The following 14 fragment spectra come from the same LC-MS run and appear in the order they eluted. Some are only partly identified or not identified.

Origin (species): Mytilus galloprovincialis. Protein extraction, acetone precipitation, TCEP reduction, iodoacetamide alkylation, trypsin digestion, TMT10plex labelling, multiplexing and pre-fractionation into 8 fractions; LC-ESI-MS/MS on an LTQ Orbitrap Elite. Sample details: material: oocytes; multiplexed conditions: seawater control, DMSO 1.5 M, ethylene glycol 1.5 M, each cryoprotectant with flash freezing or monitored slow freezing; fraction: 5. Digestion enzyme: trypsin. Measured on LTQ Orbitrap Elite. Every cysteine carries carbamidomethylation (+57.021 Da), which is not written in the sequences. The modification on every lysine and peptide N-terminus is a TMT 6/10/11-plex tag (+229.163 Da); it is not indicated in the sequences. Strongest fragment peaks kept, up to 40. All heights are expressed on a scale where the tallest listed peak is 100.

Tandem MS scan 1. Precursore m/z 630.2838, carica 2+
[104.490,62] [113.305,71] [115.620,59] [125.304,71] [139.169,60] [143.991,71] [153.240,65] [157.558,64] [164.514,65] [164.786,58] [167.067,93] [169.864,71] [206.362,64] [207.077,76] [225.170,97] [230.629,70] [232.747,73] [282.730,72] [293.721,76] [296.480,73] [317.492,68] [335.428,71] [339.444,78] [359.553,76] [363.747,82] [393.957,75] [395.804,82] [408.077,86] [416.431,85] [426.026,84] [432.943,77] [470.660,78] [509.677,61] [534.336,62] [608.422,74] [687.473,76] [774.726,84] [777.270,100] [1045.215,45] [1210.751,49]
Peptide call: unidentified

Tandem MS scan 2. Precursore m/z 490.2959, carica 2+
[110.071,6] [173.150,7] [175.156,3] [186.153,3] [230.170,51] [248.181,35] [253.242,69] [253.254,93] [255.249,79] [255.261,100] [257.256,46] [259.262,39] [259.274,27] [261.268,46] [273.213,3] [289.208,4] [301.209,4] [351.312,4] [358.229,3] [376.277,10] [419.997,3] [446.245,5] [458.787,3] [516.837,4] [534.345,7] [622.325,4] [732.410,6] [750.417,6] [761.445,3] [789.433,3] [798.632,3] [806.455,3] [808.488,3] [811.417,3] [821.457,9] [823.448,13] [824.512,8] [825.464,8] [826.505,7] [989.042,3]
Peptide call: no reliable match

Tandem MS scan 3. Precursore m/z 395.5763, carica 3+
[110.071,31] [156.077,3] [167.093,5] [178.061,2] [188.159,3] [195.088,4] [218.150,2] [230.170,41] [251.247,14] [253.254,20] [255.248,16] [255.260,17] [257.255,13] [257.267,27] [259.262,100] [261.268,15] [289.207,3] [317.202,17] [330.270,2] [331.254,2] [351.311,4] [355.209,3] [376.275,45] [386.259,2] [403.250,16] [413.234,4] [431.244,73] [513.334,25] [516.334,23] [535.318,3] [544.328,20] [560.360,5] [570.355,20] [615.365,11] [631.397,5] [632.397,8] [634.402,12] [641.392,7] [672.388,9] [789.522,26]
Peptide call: SIGQGHK
Match confidence: 65%
Alternative assignments: other, 35%
Ions assigned:
110.07 imm(H)
230.17 cleaved tag
289.21 a1
317.20 b1
376.28 y1
513.33 y2
570.36 y3
615.37 b4
672.39 b5

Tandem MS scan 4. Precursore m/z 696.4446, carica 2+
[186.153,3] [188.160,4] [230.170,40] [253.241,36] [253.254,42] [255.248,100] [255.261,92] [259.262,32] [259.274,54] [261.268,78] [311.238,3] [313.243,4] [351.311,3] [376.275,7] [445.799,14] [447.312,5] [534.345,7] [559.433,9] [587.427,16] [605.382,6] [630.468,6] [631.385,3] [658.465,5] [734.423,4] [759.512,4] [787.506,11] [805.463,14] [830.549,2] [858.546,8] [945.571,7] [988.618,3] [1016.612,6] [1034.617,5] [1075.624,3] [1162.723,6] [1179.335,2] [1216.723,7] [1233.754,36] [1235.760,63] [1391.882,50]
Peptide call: KAEASAK
Match confidence: 90%
Ions assigned:
230.17 cleaved tag
376.28 y1
447.31 y2
534.35 y3
559.43 a1
587.43 b1
605.38 y4
630.47 a2
658.47 b2
734.42 y5
759.51 a3
787.51 b3
805.46 y6
830.55 a4
858.55 b4
945.57 b5
988.62 a6
1016.61 b6
1391.88 prec

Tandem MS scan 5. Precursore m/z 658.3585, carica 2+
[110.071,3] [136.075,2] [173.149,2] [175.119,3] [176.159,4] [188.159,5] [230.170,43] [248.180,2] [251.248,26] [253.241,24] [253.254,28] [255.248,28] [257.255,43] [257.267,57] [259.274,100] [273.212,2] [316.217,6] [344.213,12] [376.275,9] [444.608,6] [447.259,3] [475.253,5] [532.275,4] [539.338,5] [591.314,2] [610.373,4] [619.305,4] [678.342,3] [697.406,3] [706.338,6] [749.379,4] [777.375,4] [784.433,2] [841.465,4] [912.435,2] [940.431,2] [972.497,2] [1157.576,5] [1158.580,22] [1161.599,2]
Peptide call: NQM(+15.99)SSFK
Match confidence: 55%
Alternative assignments: other, 45%
Ions assigned:
230.17 cleaved tag
316.22 a1
344.21 b1
376.28 y1
591.31 a3
610.37 y3
619.31 b3
678.34 a4
697.41 y4
706.34 b4
912.44 a6
940.43 b6
972.50 y6

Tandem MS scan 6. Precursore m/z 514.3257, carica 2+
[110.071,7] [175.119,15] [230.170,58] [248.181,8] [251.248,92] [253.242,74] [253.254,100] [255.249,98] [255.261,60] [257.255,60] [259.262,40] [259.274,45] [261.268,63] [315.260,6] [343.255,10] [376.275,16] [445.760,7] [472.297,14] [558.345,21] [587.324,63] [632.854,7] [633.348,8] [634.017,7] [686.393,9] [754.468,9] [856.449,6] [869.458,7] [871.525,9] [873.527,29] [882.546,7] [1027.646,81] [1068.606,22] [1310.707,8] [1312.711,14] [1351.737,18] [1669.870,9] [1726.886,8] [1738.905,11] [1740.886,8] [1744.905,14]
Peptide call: GISAPVVR
Match confidence: 65%
Alternative assignments: other, 35%
Ions assigned:
175.12 y1
230.17 cleaved tag
558.35 b4
754.47 b6
1027.65 prec

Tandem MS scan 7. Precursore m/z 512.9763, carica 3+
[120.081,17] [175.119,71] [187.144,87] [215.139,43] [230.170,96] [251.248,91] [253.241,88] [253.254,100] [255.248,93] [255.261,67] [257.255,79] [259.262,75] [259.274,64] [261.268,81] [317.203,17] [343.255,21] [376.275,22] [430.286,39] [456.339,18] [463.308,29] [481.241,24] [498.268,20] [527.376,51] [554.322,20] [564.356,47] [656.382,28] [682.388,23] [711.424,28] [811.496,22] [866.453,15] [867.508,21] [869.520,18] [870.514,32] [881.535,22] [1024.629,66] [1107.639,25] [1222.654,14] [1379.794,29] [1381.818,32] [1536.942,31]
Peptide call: SIPEVSYKR
Match confidence: 60%
Alternative assignments: other, 40%
Ions assigned:
175.12 y1
230.17 cleaved tag
317.20 b1
430.29 b2
554.32 y7^2
656.38 b4
881.54 y5
1107.64 y7

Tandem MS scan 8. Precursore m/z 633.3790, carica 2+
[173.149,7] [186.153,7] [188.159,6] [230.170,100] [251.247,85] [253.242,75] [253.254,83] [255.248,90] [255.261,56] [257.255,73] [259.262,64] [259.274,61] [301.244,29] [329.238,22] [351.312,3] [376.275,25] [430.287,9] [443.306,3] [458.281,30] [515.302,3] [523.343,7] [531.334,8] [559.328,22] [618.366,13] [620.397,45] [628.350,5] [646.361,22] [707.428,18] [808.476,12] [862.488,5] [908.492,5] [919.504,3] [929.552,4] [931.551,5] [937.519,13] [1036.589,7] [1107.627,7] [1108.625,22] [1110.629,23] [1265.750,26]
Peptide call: VETSPFK
Match confidence: 95%
Ions assigned:
230.17 cleaved tag
301.24 a1
329.24 b1
376.28 y1
430.29 a2
458.28 b2
523.34 y2
531.33 a3
559.33 b3
618.37 a4
620.40 y3
628.35 b4-H2O
646.36 b4
707.43 y4
808.48 y5
919.50 y6-H2O
937.52 y6
1265.75 prec

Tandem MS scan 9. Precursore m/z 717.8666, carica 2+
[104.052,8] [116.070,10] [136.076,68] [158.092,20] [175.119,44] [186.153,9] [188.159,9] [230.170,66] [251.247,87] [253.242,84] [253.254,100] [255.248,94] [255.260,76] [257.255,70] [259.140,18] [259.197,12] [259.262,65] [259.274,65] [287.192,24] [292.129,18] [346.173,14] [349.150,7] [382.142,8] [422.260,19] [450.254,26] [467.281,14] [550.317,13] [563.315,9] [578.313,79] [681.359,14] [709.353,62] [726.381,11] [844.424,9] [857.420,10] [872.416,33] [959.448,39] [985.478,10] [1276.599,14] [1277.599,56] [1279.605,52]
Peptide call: GYQHTQCRR
Match confidence: 50%
Alternative assignments: other, 50%
Ions assigned:
136.08 imm(Y)
158.09 y1-NH3
175.12 y1
230.17 cleaved tag
259.20 a1
287.19 b1
422.26 a2
450.25 b2
550.32 a3
578.31 b3
709.35 prec-NH3^2
857.42 y6
985.48 y7

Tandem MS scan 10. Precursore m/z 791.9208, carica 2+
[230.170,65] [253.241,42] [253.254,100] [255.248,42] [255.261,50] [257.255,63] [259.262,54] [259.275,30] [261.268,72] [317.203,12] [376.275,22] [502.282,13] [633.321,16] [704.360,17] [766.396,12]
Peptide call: SQGMALSMGDK
Match confidence: 90%
Ions assigned:
230.17 cleaved tag
317.20 b1
376.28 y1
502.28 b3
633.32 b4
704.36 b5
766.40 y5

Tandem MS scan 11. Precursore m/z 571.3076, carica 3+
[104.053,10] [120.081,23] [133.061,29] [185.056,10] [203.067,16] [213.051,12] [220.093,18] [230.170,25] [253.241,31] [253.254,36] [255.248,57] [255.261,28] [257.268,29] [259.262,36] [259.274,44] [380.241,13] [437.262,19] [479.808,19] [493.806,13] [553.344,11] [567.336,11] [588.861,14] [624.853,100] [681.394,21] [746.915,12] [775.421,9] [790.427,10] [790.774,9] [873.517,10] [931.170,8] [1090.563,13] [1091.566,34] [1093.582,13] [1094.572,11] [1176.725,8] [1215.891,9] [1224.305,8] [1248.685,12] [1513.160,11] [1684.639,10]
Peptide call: no reliable match

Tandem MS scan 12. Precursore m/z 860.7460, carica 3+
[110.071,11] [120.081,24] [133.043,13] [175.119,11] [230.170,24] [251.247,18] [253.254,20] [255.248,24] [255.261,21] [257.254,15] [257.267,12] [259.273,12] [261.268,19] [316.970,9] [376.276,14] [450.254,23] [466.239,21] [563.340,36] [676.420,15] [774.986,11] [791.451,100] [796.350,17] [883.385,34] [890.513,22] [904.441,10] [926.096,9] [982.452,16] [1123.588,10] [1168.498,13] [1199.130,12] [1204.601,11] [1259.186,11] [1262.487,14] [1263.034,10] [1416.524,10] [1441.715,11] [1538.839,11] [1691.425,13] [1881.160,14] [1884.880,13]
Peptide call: GYILDVSQFCGEVSGSADFSGR
Match confidence: 90%
Ions assigned:
120.08 imm(F)
133.04 imm(C(cam))
175.12 y1
230.17 cleaved tag
450.25 b2
466.24 y4
563.34 b3
676.42 b4
791.45 b5
796.35 y8
883.39 y9
890.51 b6
982.45 y10

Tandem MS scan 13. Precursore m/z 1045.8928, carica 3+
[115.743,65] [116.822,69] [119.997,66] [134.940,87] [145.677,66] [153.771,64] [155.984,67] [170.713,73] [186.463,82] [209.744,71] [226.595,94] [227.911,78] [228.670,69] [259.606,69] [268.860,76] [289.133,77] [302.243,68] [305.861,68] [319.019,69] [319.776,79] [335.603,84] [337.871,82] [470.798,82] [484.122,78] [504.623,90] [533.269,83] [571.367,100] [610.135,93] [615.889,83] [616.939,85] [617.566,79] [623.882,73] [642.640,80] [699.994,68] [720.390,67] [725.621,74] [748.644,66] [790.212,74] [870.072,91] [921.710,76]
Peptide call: no reliable match

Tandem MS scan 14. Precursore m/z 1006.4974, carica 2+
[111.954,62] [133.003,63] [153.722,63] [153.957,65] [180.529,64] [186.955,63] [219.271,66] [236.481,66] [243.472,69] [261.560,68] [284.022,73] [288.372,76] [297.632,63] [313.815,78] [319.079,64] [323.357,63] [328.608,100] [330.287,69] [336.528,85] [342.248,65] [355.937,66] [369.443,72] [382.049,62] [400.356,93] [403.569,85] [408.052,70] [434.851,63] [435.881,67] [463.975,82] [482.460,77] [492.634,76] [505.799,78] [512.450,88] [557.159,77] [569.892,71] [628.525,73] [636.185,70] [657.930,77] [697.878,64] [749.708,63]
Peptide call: no confident match